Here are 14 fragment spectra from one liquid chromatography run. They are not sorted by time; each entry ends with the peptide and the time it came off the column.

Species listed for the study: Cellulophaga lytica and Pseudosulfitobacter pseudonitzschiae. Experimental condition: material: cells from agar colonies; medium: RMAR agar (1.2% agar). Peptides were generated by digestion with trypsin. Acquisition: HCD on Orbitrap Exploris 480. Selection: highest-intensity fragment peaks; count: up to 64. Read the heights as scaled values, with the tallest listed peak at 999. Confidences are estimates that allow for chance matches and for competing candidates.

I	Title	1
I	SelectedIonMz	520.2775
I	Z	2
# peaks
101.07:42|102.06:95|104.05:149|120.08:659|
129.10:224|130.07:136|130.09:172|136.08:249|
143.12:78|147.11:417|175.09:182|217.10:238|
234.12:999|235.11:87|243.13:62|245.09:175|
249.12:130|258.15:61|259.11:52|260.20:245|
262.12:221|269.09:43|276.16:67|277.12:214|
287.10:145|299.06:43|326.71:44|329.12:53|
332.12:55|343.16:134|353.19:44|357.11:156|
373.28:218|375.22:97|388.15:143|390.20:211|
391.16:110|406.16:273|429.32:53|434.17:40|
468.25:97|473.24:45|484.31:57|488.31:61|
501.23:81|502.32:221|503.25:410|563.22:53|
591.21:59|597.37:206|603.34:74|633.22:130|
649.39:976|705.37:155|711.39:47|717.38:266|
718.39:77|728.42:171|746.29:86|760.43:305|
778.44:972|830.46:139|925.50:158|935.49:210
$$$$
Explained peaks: 147.11 is y1; 260.20 is y2; 373.28 is y3; 502.32 is y4; 649.39 is y5; 778.44 is y6; 925.50 is y7; 262.12 is b2; 391.16 is b3; 129.10 is y1-H2O; 130.09 is y1-NH3; 484.31 is y4-H2O; 760.43 is y6-H2O; 245.09 is b2-NH3; 234.12 is a2; 243.13 is EL internal; 249.12 is FE-CO internal; 259.11 is FE-H2O internal; 277.12 is FE internal; 388.15 is EFE-H2O internal; 390.20 is FEL internal; 406.16 is EFE internal; 102.06 is imm E; 120.08 is imm F
Top candidate: NFEFELIK
Confidence: 99%
Probable second peptide in the scan: KLGLQGMINDLVEK (3+, m/z 519.96): 276.16 is y2; 375.22 is y3; 488.31 is y4; 597.37 is b6; 603.34 is y5; 717.38 is y6; 728.42 is b7; 830.46 is y7
Recorded at 36.6 min

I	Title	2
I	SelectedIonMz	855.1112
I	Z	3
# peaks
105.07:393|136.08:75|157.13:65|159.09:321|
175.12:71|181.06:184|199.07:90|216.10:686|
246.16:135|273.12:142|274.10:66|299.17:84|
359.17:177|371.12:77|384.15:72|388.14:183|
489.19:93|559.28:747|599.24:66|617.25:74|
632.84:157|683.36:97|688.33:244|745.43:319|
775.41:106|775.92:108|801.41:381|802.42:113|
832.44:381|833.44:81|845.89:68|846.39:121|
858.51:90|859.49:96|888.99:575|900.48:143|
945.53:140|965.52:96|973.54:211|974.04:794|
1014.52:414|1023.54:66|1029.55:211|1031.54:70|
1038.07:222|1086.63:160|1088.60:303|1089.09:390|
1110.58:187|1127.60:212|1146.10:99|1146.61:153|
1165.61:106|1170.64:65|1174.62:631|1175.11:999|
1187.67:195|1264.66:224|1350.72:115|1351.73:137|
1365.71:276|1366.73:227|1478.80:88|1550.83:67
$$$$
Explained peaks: 175.12 is y1; 246.16 is y2; 559.28 is y5; 688.33 is y6; 801.41 is y7; 900.48 is y8; 1014.52 is y9; 1127.60 is y10; 1264.66 is y11; 632.84 is y11(2+); 1365.71 is y12; 683.36 is y12(2+); 1478.80 is y13; 832.44 is y15(2+); 888.99 is y16(2+); 945.53 is y17(2+); 974.04 is y18(2+); 1038.07 is y19(2+); 1088.60 is y20(2+); 1146.10 is y21(2+); 1174.62 is y22(2+); 216.10 is b2; 273.12 is b3; 388.14 is b4; 489.19 is b5; 617.25 is b6; 775.41 is b15(2+); 1110.58 is y10-NH3; 965.52 is y18-NH3(2+); 1029.55 is y19-NH3(2+); 1165.61 is y22-H2O(2+); 199.07 is b2-NH3; 371.12 is b4-NH3; 599.24 is b6-H2O; 274.10 is GDT internal; 299.17 is QGI internal; 1175.11 is y22(2+) 13C
Top candidate: SQGDTQGIINAITHLNVLEPSEAR
Confidence: 99%
Recorded at 45.2 min

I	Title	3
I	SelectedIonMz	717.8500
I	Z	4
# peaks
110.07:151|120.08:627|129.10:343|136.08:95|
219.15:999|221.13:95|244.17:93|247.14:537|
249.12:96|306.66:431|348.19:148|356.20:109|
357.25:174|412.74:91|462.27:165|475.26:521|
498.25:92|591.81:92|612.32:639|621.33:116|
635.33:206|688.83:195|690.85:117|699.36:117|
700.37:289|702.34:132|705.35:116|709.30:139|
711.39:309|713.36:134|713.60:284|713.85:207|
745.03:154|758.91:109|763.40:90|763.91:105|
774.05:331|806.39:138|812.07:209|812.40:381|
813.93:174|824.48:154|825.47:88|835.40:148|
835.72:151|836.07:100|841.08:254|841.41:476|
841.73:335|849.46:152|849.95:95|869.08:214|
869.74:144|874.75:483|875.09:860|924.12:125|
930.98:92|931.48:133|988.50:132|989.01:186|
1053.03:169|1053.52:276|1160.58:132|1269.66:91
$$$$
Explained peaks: 475.26 is y5; 612.32 is y6; 306.66 is y6(2+); 711.39 is y7; 356.20 is y7(2+); 824.48 is y8; 412.74 is y8(2+); 462.27 is y9(2+); 591.81 is y12(2+); 1269.66 is y13; 635.33 is y13(2+); 699.36 is y14(2+); 763.40 is y15(2+); 813.93 is y16(2+); 849.46 is y17(2+); 930.98 is y18(2+); 988.50 is y19(2+); 1053.03 is y20(2+); 702.34 is y20(3+); 745.03 is y21(3+); 1160.58 is y22(2+); 774.05 is y22(3+); 812.07 is y23(3+); 841.08 is y24(3+); 874.75 is y25(3+); 247.14 is b2; 348.19 is b3; 690.85 is y14-NH3(2+); 219.15 is a2; 713.36 is p-H2O(4+); 713.60 is p-NH3(4+); 221.13 is FT-CO internal; 249.12 is FT internal; 110.07 is imm H; 120.08 is imm F; 136.08 is imm Y; 713.85 is p-NH3(4+) 13C; 763.91 is y15(2+) 13C; 812.40 is y23(3+) 13C; 841.41 is y24(3+) 13C; 875.09 is y25(3+) 13C; 931.48 is y18(2+) 13C; 989.01 is y19(2+) 13C
Top candidate: VFTSNSQEDYATKQSSGDVLVHGVSGR
Confidence: 99%
Recorded at 22.6 min

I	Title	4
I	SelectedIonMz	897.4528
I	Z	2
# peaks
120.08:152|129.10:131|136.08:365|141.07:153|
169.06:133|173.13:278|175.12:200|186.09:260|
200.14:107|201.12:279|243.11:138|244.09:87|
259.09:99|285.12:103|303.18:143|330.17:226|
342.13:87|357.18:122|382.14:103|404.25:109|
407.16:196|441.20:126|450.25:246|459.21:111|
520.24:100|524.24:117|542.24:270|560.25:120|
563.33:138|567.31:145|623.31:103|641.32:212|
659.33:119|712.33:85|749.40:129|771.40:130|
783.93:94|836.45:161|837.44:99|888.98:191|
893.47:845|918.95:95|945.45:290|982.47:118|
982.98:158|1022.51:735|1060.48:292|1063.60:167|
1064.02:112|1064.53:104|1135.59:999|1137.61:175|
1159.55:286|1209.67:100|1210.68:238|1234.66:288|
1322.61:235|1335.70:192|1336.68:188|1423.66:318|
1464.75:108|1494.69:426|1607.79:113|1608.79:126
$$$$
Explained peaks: 175.12 is y1; 303.18 is y2; 450.25 is y3; 563.33 is y4; 836.45 is y6; 893.47 is y7; 1022.51 is y8; 1135.59 is y9; 1234.66 is y10; 1335.70 is y11; 1464.75 is y12; 201.12 is b2; 330.17 is b3; 459.21 is b4; 560.25 is b5; 441.20 is b4-H2O; 542.24 is b5-H2O; 641.32 is b6-H2O; 173.13 is a2; 259.09 is EE internal; 120.08 is imm F
Top candidate: SLEETVLEGSWLFQR
Confidence: 90%
Recorded at 48.2 min

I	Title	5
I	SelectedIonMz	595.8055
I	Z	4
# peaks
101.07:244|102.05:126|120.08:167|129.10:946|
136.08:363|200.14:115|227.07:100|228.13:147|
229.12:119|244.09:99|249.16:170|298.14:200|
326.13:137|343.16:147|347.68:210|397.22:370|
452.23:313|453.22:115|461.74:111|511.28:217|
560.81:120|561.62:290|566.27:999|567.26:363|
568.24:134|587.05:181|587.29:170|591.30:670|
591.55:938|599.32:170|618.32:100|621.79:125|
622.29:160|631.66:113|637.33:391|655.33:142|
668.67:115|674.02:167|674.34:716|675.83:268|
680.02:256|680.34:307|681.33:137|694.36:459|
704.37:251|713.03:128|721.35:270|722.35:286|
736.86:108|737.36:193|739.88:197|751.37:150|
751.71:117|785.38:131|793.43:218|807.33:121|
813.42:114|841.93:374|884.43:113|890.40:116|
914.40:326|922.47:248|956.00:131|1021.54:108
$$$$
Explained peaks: 452.23 is y4; 566.27 is y5; 694.36 is y6; 347.68 is y6(2+); 793.43 is y7; 397.22 is y7(2+); 922.47 is y8; 461.74 is y8(2+); 1021.54 is y9; 511.28 is y9(2+); 560.81 is y10(2+); 618.32 is y11(2+); 675.83 is y12(2+); 739.88 is y13(2+); 813.42 is y14(2+); 841.93 is y15(2+); 561.62 is y15(3+); 599.32 is y16(3+); 637.33 is y17(3+); 680.02 is y18(3+); 713.03 is y19(3+); 244.09 is b2; 343.16 is b3; 227.07 is b2-NH3; 326.13 is b3-NH3; 453.22 is b4-H2O; 568.24 is b5-NH3; 680.34 is b6-H2O; 681.33 is b6-NH3; 737.36 is b7-H2O; 884.43 is b8-H2O; 621.79 is b11-H2O(2+); 622.29 is b11-NH3(2+); 721.35 is b13-NH3(2+); 785.38 is b14-H2O(2+); 101.07 is a1; 591.30 is p-H2O(4+); 591.55 is p-NH3(4+); 200.14 is VQ-CO internal; 228.13 is VQ internal; 229.12 is VE internal; 102.05 is imm E; 120.08 is imm F; 136.08 is imm Y
Top candidate: QDVQNLGFKDDVVEVKNGYGR
Confidence: 99%
Recorded at 26.0 min

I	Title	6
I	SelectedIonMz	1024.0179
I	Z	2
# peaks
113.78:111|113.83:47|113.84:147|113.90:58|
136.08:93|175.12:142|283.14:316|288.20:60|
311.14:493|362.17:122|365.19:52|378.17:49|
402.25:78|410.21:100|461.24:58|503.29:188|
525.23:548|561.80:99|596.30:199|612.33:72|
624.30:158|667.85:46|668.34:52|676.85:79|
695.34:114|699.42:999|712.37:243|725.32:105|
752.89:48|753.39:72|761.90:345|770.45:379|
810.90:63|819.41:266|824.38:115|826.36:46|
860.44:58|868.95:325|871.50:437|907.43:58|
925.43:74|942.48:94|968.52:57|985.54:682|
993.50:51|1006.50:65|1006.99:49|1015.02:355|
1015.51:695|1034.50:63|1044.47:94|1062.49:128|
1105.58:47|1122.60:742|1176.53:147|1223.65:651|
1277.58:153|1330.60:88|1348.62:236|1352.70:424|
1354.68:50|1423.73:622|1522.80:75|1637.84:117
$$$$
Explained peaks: 175.12 is y1; 288.20 is y2; 402.25 is y3; 503.29 is y4; 699.42 is y6; 770.45 is y7; 871.50 is y8; 985.54 is y9; 1122.60 is y10; 561.80 is y10(2+); 1223.65 is y11; 612.33 is y11(2+); 1352.70 is y12; 676.85 is y12(2+); 1423.73 is y13; 712.37 is y13(2+); 1522.80 is y14; 761.90 is y14(2+); 1637.84 is y15; 819.41 is y15(2+); 868.95 is y16(2+); 942.48 is y17(2+); 311.14 is b2; 410.21 is b3; 525.23 is b4; 624.30 is b5; 695.34 is b6; 824.38 is b7; 925.43 is b8; 1062.49 is b9; 1176.53 is b10; 1277.58 is b11; 1348.62 is b12; 968.52 is y9-NH3; 1105.58 is y10-NH3; 667.85 is y12-H2O(2+); 752.89 is y14-H2O(2+); 753.39 is y14-NH3(2+); 810.90 is y15-NH3(2+); 860.44 is y16-NH3(2+); 907.43 is b8-H2O; 1044.47 is b9-H2O; 1330.60 is b12-H2O; 283.14 is a2; 1034.50 is a9; 1015.02 is p-H2O(2+); 1015.51 is p-NH3(2+); 362.17 is FVD internal; 461.24 is FVDV internal; 136.08 is imm Y; 668.34 is y12-H2O(2+) 13C
Top candidate: YFVDVAETHNTAPVTNLR
Confidence: 99%
Recorded at 27.3 min

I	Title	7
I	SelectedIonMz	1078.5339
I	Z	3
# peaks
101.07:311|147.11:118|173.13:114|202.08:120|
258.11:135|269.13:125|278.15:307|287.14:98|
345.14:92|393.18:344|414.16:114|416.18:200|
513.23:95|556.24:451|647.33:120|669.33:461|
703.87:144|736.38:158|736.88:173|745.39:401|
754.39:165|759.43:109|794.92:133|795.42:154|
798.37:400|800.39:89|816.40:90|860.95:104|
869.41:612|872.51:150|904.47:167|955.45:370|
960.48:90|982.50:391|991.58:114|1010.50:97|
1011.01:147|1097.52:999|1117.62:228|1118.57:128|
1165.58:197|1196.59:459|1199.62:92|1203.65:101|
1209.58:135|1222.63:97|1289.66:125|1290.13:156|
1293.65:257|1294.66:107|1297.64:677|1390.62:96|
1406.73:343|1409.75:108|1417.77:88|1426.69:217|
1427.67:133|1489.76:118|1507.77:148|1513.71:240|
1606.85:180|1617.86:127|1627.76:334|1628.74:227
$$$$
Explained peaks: 147.11 is y1; 278.15 is y2; 393.18 is y3; 556.24 is y4; 669.33 is y5; 798.37 is y6; 869.41 is y7; 982.50 is y8; 1097.52 is y9; 1196.59 is y10; 1297.64 is y11; 1426.69 is y12; 1513.71 is y13; 1627.76 is y14; 287.14 is b3; 416.18 is b4; 955.45 is b9; 1165.58 is b11; 1293.65 is b13; 647.33 is b13(2+); 1406.73 is b14; 703.87 is b14(2+); 1507.77 is b15; 754.39 is b15(2+); 1606.85 is b16; 860.95 is b17(2+); 904.47 is b18(2+); 1199.62 is y22-H2O(2+); 269.13 is b3-H2O; 800.39 is b8-H2O; 1489.76 is b15-H2O; 745.39 is b15-H2O(2+); 794.92 is b16-H2O(2+); 795.42 is b16-NH3(2+); 960.48 is b19-NH3(2+); 1010.50 is b20-H2O(2+); 1011.01 is b20-NH3(2+); 202.08 is NS internal; 258.11 is QE internal; 345.14 is SQE internal; 101.07 is imm Q
Top candidate: ASQETTSLHPLGALTVNSETVDLAELYDMK
Confidence: 99%
Recorded at 42.5 min

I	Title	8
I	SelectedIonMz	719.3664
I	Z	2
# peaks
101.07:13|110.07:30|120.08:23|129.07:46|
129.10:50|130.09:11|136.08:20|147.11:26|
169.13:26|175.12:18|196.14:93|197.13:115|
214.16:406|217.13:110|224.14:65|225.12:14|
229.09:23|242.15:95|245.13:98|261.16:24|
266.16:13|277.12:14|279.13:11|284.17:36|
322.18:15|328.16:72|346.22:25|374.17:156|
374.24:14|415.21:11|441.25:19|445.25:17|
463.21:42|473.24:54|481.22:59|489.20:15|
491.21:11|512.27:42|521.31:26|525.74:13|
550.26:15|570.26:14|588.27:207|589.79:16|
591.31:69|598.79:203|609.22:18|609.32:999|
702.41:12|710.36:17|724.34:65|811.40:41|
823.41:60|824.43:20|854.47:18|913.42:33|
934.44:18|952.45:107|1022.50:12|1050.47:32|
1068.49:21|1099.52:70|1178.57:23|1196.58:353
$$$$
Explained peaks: 147.11 is y1; 284.17 is y2; 415.21 is y3; 512.27 is y4; 609.32 is y5; 724.34 is y6; 823.41 is y7; 952.45 is y8; 1099.52 is y9; 550.26 is y9(2+); 1196.58 is y10; 598.79 is y10(2+); 242.15 is b2; 129.10 is y1-H2O; 130.09 is y1-NH3; 266.16 is y2-H2O; 934.44 is y8-H2O; 1178.57 is y10-H2O; 589.79 is y10-H2O(2+); 224.14 is b2-H2O; 225.12 is b2-NH3; 322.18 is b3-NH3; 811.40 is b7-H2O; 101.07 is a1; 214.16 is a2; 710.36 is p-H2O(2+); 217.13 is PF-CO internal; 245.13 is PF internal; 277.12 is FE internal; 374.17 is PFE internal; 463.21 is PPMH internal; 473.24 is PFEV internal; 588.27 is PFEVD internal; 110.07 is imm H; 120.08 is imm F
Top candidate: QIPFEVDPPMHK
Confidence: 99%
Recorded at 27.9 min

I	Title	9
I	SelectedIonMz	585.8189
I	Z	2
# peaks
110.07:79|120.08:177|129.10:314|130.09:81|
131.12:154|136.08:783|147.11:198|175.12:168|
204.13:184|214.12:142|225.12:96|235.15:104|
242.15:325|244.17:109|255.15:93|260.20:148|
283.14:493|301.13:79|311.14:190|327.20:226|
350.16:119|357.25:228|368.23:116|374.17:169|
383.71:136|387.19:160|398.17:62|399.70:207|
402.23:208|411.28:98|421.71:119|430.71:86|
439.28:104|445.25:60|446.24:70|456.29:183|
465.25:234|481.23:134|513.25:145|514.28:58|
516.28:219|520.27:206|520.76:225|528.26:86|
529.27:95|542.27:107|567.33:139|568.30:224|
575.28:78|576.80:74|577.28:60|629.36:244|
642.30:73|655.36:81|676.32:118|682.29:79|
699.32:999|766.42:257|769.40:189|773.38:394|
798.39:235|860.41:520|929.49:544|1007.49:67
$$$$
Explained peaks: 147.11 is y1; 204.13 is y2; 402.23 is y4; 516.28 is y5; 629.36 is y6; 766.42 is y7; 383.71 is y7(2+); 929.49 is y8; 465.25 is y8(2+); 529.27 is y9(2+); 242.15 is b2; 542.27 is b4; 655.36 is b5; 769.40 is b6; 129.10 is y1-H2O; 130.09 is y1-NH3; 520.27 is y9-H2O(2+); 520.76 is y9-NH3(2+); 225.12 is b2-NH3; 1007.49 is b9-NH3; 514.28 is a4; 528.26 is YHIN internal; 110.07 is imm H; 136.08 is imm Y
Top candidate: IQYHINPTGK
Confidence: 99%
Probable second peptide in the scan: YFSPTEANGGK (2+, m/z 585.78): 311.14 is b2; 398.17 is b3; 446.24 is y5; 575.28 is y6; 773.38 is y8; 860.41 is y9
Recorded at 15.7 min

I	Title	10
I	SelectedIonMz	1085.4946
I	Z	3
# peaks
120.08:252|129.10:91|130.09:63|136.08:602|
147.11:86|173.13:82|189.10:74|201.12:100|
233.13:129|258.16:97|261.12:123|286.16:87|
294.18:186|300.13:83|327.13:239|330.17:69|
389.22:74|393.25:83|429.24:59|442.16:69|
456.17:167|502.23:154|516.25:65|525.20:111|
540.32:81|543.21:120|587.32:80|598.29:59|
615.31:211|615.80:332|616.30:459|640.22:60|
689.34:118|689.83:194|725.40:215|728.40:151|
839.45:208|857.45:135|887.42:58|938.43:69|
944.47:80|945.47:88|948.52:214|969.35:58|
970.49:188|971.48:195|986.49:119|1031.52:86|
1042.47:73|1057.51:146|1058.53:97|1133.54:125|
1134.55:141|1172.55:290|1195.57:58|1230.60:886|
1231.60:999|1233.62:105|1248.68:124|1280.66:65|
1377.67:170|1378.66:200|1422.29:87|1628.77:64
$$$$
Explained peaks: 147.11 is y1; 294.18 is y2; 393.25 is y3; 540.32 is y4; 725.40 is y6; 839.45 is y7; 970.49 is y8; 1133.54 is y9; 1230.60 is y10; 615.80 is y10(2+); 1377.67 is y11; 689.34 is y11(2+); 286.16 is b2; 502.23 is b4; 615.31 is b5; 728.40 is b6; 857.45 is b7; 986.49 is b8; 1057.51 is b9; 1172.55 is b10; 129.10 is y1-H2O; 130.09 is y1-NH3; 258.16 is a2; 587.32 is a5; 173.13 is VT-CO internal; 201.12 is VT internal; 233.13 is PY-CO internal; 261.12 is PY internal; 300.13 is NGQ internal; 327.13 is DPN internal; 330.17 is TDI internal; 429.24 is VTDI internal; 442.16 is DPND internal; 456.17 is PNDE internal; 543.21 is PNDES internal; 120.08 is imm F; 136.08 is imm Y; 616.30 is y10(2+) 13C; 1134.55 is y9 13C; 1231.60 is y10 13C; 1378.66 is y11 13C
Top candidate: WVTDIIEEADPNDESYFPYMNGQFVFK
Confidence: 99%
Recorded at 52.7 min

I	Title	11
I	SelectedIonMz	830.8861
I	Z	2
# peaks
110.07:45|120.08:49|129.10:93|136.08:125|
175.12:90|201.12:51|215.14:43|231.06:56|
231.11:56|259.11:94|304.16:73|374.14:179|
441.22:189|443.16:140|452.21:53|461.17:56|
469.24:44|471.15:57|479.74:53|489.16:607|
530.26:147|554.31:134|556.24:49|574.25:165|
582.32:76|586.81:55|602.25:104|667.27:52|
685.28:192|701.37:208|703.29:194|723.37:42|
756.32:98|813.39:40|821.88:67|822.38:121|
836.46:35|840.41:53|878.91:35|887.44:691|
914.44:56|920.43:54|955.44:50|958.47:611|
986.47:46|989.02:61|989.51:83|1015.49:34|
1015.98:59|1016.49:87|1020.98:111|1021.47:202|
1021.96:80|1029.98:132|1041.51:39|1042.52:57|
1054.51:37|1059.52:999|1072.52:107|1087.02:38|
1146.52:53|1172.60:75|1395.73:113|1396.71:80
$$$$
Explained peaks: 175.12 is y1; 304.16 is y2; 441.22 is y3; 554.31 is y4; 701.37 is y5; 887.44 is y7; 958.47 is y8; 479.74 is y8(2+); 1059.52 is y9; 530.26 is y9(2+); 1172.60 is y10; 586.81 is y10(2+); 259.11 is b2; 374.14 is b3; 489.16 is b4; 602.25 is b5; 703.29 is b6; 813.39 is y6-NH3; 1041.51 is y9-H2O; 471.15 is b4-H2O; 685.28 is b6-H2O; 756.32 is b7-H2O; 231.11 is a2; 461.17 is a4; 574.25 is a5; 821.88 is p-H2O(2+); 215.14 is IT internal; 231.06 is DD internal; 110.07 is imm H; 120.08 is imm F; 822.38 is p-H2O(2+) 13C
Top candidate: (-17.03)-QFDDITAGEFLHER
Confidence: 99%
Recorded at 39.5 min

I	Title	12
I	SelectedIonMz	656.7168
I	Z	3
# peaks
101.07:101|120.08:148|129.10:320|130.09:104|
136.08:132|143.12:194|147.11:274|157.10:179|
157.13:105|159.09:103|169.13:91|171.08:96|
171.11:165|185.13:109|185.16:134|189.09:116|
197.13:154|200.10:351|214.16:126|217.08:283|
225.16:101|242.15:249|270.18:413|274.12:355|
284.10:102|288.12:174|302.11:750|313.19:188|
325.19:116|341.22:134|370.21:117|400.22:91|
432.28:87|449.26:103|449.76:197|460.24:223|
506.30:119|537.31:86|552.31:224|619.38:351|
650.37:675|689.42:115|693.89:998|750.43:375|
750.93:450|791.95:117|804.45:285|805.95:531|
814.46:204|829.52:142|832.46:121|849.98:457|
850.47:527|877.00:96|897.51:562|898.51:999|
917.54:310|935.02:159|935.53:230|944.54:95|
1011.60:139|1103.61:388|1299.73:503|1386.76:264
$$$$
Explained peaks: 147.11 is y1; 432.28 is y4; 689.42 is y6; 804.45 is y7; 917.54 is y8; 1103.61 is y9; 552.31 is y9(2+); 1299.73 is y11; 650.37 is y11(2+); 1386.76 is y12; 693.89 is y12(2+); 750.43 is y13(2+); 814.46 is y14(2+); 849.98 is y15(2+); 935.02 is y17(2+); 157.10 is b2; 270.18 is b3; 341.22 is b4; 130.09 is y1-NH3; 805.95 is y14-NH3(2+); 897.51 is y16-H2O(2+); 129.10 is a2; 143.12 is GL-CO internal; 157.13 is LA-CO internal; 169.13 is PV-CO internal; 171.11 is GL internal; 185.13 is LA internal; 197.13 is PV internal; 200.10 is AQ internal; 214.16 is QI-CO internal; 242.15 is QI internal; 313.19 is LAQ internal; 370.21 is GLAQ internal; 400.22 is AQIS internal; 101.07 is imm Q; 159.09 is imm W; 750.93 is y13(2+) 13C; 850.47 is y15(2+) 13C; 935.53 is y17(2+) 13C
Top candidate: VGLAQISPVWLDKEATLK
Confidence: 90%
Recorded at 37.4 min

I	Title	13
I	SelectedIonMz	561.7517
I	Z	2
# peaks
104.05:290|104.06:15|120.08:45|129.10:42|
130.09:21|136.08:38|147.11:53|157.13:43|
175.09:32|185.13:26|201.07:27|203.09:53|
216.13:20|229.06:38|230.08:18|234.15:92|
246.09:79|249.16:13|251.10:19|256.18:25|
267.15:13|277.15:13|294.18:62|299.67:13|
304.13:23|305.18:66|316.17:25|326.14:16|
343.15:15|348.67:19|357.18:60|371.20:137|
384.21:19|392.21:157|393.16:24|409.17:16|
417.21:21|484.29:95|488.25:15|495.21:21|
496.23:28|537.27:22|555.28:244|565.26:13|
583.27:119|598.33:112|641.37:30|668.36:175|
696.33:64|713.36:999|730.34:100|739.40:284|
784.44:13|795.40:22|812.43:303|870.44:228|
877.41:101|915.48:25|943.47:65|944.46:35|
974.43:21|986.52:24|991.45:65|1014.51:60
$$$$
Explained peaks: 147.11 is y1; 294.18 is y2; 583.27 is y5; 730.34 is y6; 877.41 is y7; 991.45 is y8; 246.09 is b2; 393.16 is b3; 129.10 is y1-H2O; 130.09 is y1-NH3; 277.15 is y2-NH3; 565.26 is y5-H2O; 974.43 is y8-NH3; 229.06 is b2-NH3; 104.05 is imm M; 120.08 is imm F
Top candidate: MNFFSSDFK
Confidence: 99%
Probable second peptide in the scan: RVDLNDVMAIYSASK (3+, m/z 561.29): 234.15 is y2; 256.18 is b2; 305.18 is y3; 371.20 is b3; 392.21 is y4; 484.29 is b4; 555.28 is y5; 598.33 is b5; 668.36 is y6; 713.36 is b6; 739.40 is y7; 812.43 is b7; 870.44 is y8; 943.47 is b8; 1014.51 is b9
Recorded at 34.9 min

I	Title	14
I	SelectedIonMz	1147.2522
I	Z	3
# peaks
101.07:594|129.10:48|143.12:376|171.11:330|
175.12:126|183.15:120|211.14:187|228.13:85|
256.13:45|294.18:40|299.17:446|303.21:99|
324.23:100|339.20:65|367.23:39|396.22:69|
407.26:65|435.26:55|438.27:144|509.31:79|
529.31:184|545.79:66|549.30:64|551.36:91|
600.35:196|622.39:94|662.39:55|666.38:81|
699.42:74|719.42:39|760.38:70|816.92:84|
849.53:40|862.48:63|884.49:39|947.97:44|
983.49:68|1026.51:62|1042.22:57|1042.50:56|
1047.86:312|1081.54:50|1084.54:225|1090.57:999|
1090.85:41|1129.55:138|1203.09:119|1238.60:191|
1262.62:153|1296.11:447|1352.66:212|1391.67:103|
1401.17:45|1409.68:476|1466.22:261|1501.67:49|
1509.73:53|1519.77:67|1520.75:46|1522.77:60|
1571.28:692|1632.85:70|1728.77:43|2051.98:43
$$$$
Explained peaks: 175.12 is y1; 303.21 is y2; 529.31 is y4; 600.35 is y5; 699.42 is y6; 862.48 is y7; 1090.57 is y9; 545.79 is y9(2+); 1262.62 is y11; 1391.67 is y12; 1519.77 is y13; 760.38 is y13(2+); 1632.85 is y14; 816.92 is y14(2+); 947.97 is y16(2+); 983.49 is y17(2+); 1129.55 is y19(2+); 1203.09 is y20(2+); 1238.60 is y21(2+); 1296.11 is y22(2+); 1352.66 is y23(2+); 1409.68 is y24(2+); 1466.22 is y25(2+); 1522.77 is y26(2+); 1571.28 is y27(2+); 1047.86 is y27(3+); 171.11 is b2; 299.17 is b3; 396.22 is b4; 509.31 is b5; 622.39 is b6; 849.53 is b8; 1401.17 is y24-NH3(2+); 719.42 is b7-NH3; 143.12 is a2; 183.15 is PL-CO internal; 211.14 is PL internal; 228.13 is VQ internal; 324.23 is PLL internal; 339.20 is QPL internal; 438.27 is VQPL internal; 551.36 is PLLNI internal; 666.38 is PLLNID internal; 101.07 is imm Q
Top candidate: AVQPLLNIDAFYEAFDIKEGDPMYVAPEKR
Confidence: 99%
Recorded at 48.9 min